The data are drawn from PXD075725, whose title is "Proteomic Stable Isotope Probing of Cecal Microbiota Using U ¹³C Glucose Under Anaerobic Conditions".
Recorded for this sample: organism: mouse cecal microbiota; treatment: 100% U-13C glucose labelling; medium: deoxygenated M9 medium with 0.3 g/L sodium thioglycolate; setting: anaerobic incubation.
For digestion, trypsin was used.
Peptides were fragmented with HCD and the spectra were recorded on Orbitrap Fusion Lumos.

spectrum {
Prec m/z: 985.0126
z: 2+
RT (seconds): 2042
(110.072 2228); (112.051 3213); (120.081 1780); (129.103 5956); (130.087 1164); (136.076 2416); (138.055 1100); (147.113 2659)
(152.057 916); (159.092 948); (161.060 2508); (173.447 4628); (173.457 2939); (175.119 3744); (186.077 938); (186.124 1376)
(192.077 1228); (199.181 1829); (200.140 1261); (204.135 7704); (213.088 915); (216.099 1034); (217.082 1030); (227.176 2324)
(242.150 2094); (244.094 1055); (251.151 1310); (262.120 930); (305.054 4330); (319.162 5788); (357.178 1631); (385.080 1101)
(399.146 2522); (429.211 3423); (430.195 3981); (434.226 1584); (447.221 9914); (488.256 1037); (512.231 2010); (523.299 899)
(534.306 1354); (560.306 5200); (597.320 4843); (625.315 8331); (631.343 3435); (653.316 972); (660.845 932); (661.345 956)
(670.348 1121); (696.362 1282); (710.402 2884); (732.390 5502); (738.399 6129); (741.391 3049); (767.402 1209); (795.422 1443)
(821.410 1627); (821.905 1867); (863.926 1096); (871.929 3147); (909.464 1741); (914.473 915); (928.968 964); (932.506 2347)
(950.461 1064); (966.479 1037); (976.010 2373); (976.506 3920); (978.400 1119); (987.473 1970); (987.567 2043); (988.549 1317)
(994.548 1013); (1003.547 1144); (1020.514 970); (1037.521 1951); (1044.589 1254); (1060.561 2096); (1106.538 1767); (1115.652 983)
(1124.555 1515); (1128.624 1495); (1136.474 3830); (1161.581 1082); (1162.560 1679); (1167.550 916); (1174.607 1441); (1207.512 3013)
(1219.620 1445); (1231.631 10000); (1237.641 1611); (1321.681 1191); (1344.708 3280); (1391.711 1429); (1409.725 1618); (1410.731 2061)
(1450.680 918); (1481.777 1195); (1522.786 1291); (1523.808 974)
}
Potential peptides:
1. IITC[Carbamidomethyl]HIGNGASITAIQDGK (prob. 99%)
Mods: carbamidomethylation on C4 | Precursor error: +0.4 ppm | Backbone bonds with an ion: 17 of 18 | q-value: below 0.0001 | Order not shown by the fragments: none
Identified fragments: imm H = 110.072; y1-18 = 129.103; y1-17 = 130.087; y1 = 147.113; y2-18 = 186.124; a2 = 199.181; y2 = 204.135; internal-GAS = 216.099; b2 = 227.176; internal-IQ = 242.150; internal-QD = 244.094; internal-HI = 251.151; y3 = 319.162; internal-IQD = 357.178; internal-TC[Carbamidomethyl]H = 399.146; y4-18 = 429.211; y4-17 = 430.195; y4 = 447.221; b4 = 488.256; internal-ITC[Carbamidomethyl]H = 512.231; y5 = 560.306; a5 = 597.320; b5 = 625.315; y6 = 631.343; b13-18(2+) = 660.845; b13-18(2+) M+1 = 661.345; b14-18(2+) = 696.362; a6 = 710.402; y7 = 732.390; b6 = 738.399; y15(2+) = 741.391; b7 = 795.422; y16(2+) = 821.410; y16(2+) M+1 = 821.905; y17(2+) = 871.929; b8 = 909.464; y9 = 932.506; b9 = 966.479; precursor-18(2+) = 976.010; precursor-17(2+) = 976.506; y10 = 1003.547; b10 = 1037.521; y11 = 1060.561; b11-18 = 1106.538; b11 = 1124.555; y12 = 1174.607; b12-18 = 1219.620; y13 = 1231.631; b12 = 1237.641; y14 = 1344.708; b14-18 = 1391.711; b14 = 1409.725; b14 M+1 = 1410.731; y15 = 1481.777